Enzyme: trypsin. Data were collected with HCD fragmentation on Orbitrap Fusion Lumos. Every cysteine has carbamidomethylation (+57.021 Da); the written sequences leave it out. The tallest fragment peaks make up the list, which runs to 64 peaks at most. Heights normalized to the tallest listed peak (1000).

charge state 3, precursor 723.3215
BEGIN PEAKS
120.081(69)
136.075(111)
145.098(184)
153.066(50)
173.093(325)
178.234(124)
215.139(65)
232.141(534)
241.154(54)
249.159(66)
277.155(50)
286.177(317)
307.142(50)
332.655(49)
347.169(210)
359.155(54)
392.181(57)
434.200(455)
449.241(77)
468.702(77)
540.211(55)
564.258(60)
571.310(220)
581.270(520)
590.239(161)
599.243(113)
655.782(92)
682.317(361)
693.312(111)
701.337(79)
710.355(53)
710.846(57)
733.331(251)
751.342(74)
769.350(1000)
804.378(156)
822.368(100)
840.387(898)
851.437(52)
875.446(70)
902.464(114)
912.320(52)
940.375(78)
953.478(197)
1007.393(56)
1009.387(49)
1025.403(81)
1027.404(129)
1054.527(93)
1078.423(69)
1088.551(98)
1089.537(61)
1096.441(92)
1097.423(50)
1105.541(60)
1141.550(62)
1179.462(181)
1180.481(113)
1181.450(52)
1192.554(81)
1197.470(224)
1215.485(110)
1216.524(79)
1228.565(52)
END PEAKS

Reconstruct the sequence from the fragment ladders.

A neutral mass of 2166.943 Da follows from the precursor at m/z 723.3215 with charge 3+.

The y series goes from the C-terminus, and its starting value is water plus a proton (19.018):
y2 232.141: +213.123 = a gap that fits G + R, or N + V (order open)
y3 347.169: +115.028 = perhaps D
y4 434.200: +87.031 = S
y5 581.270: +147.070 = F
y6 682.317: +101.047 = T
y7 769.350: +87.033 = S
y8 840.387: +71.037 = A
y9 953.478: +113.091 = L/I
y10 1054.527: +101.049 = T
y11 1141.550: +87.023 = S
From the last y ion to the intact peptide (MH+): 1026.40 = an unread stretch

Start at 1.007 (a proton) and follow the b series from the N-terminus:
b2 173.093: +172.086 = a gap that fits A + T (order open)
b3 286.177: +113.084 = L/I
b4 449.241: +163.064 = Y
b6 693.312: +244.071 = a gap that fits D + E, or M(+15.99) + P (order open)
b8 940.375: +247.063 = a gap that fits C(+57.02) + S (order open)
b9 1027.404: +87.029 = S
b11 1215.485: +188.081 = a gap that fits G + M, or S + T (order open)

What the steps support is {172.086}LY{244.071}{247.063}SSTLASTFS{115.028}{213.123}; they leave the rest open. Mass does not tell L from I, so L stands for either.

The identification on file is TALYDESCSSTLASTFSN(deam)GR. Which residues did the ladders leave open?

The gap of 172.086 is TA, calculated 172.085.
The gap of 244.071 is DE, calculated 244.070.
The gap of 247.063 is SC(cam), calculated 247.063.
The gap of 115.028 is N(deam), calculated 115.027.
The gap of 213.123 is GR, calculated 213.123.
The peptide's calculated mass is 2166.938 Da.

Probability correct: 99%
Identified fragments:
mz,ion
232.141,y2
347.169,y3
434.200,y4
581.270,y5
682.317,y6
769.350,y7
840.387,y8
953.478,y9
1054.527,y10
1141.550,y11
173.093,b2
286.177,b3
449.241,b4
693.312,b6
940.375,b8
1027.404,b9
1215.485,b11
332.655,y6-H2O(2+)
751.342,y7-H2O
1197.470,b11-H2O
145.098,a2
215.139,int(TL)
249.159,int(LY-CO)
277.155,int(LY)
392.181,int(LYD)
120.081,imm(F)
136.075,imm(Y)